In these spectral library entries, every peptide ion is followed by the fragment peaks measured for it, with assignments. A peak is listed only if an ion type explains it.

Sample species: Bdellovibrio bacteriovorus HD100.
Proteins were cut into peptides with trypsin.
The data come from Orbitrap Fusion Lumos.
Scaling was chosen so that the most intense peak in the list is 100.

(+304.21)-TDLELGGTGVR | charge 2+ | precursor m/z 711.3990
175.12 27 y(1)
521.29 33 b(2)
546.30 13 y(6)
634.37 13 b(3)
659.38 41 y(7)
702.39 23 prec-18^2
745.41 13 b(4)-18
763.41 41 b(4)
876.49 18 b(5)
901.51 100 y(9)
933.52 12 b(6)
1016.54 12 y(10)
ID confidence: near certain

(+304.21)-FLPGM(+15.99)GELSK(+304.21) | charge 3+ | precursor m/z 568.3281
302.12 14 internal-PGM(+15.99)
305.21 24 whole tag
359.14 16 internal-PGM(+15.99)G
451.32 94 y(1)
452.28 45 b(1)
488.18 8 internal-PGM(+15.99)GE
538.35 100 y(2)
565.37 100 b(2)
651.43 41 y(3)
719.44 40 b(4)
780.48 13 y(4)
837.49 9 y(5)
866.47 9 b(5)
ID confidence: near certain

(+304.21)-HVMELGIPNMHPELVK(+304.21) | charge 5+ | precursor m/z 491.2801
110.07 18 immonium H
221.64 7 b(1)^2
271.17 35 b(2)^2
305.21 12 whole tag
336.69 17 b(3)^2
401.22 57 b(4)^2
442.27 42 b(1)
451.32 100 y(1)
457.76 21 b(5)^2
480.20 22 internal-PNMH
486.27 48 b(6)^2
550.39 14 y(2)
684.88 9 y(9)^2
706.29 15 internal-PNMHPE
801.42 12 b(4)
889.57 24 y(5)
971.53 10 b(6)
ID confidence: near certain